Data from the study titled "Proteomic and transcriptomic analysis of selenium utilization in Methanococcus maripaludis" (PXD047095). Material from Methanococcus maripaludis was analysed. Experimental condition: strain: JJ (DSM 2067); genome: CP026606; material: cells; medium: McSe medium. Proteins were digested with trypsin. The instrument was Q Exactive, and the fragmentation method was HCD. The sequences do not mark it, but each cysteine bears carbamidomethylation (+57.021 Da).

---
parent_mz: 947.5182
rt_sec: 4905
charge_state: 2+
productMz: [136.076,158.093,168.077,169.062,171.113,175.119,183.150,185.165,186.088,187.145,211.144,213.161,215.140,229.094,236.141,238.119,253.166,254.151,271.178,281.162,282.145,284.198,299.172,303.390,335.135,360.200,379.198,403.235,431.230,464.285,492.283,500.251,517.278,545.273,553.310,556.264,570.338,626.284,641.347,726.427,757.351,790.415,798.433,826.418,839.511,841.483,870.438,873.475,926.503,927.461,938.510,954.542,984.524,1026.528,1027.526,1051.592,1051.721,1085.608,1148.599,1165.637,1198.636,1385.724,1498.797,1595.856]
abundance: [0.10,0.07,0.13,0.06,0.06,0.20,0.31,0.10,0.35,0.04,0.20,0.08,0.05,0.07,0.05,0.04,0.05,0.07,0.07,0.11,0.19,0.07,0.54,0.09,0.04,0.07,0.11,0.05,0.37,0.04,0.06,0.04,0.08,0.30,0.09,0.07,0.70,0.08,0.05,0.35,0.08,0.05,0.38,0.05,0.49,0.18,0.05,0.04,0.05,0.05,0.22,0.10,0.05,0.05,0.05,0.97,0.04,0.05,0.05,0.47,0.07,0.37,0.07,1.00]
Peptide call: no reliable match
Observed mass: 1893.022 Da